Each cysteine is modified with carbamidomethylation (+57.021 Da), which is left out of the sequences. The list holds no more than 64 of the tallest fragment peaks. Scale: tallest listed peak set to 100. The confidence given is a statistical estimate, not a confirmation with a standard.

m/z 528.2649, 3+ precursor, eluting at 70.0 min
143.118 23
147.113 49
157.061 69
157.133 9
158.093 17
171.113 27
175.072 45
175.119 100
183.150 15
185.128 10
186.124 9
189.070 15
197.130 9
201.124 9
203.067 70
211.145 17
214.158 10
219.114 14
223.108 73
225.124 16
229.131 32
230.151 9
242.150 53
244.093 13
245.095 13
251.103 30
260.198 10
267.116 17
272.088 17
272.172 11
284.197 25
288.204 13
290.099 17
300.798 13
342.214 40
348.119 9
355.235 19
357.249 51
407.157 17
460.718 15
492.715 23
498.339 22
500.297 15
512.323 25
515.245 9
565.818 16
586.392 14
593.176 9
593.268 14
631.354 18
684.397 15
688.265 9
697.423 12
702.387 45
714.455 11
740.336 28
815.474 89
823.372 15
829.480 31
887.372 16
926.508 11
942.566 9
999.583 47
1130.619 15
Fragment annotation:
| m/z | ion |
|---|---|
| 147.113 | y1 |
| 175.072 | a2 |
| 203.067 | b2 |
| 260.198 | y2 |
| 272.088 | b3-H2O |
| 290.099 | b3 |
| 357.249 | y3 |
| 500.297 | y9^2 |
| 565.818 | y10^2 |
| 586.392 | y5 |
| 697.423 | y6-NH3 |
| 714.455 | y6 |
| 829.480 | y7 |
| 942.566 | y8 |
| 999.583 | y9 |
| 1130.619 | y10 |
Interpretation: SDSYMGLDQTKPLK [99%]
Modified residues: none
Elemental formula: C68H111N17O24S
Monoisotopic mass: 1581.7709 Da
Precursor mass error: +1.3 ppm
Explained intensity: 28%
Cleavages seen: 11 of 13
From protein: SEC63 homolog, protein translocation regulator (Sec63, A0A8I5ZYJ9)
Residues: 700-713
Measured neutral mass: 1581.773 Da

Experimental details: Sample species: Rattus norvegicus. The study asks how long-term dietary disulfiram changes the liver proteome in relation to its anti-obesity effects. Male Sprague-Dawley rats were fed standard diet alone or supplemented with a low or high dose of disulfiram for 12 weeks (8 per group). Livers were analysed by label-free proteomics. Sample conditions: strain: Sprague-Dawley; material: liver; treatment: disulfiram; dose: 100 mg/kg body weight; medium: standard diet; time: 12 weeks. Proteins were digested with trypsin. Precursors were fragmented using HCD; instrument: Q Exactive.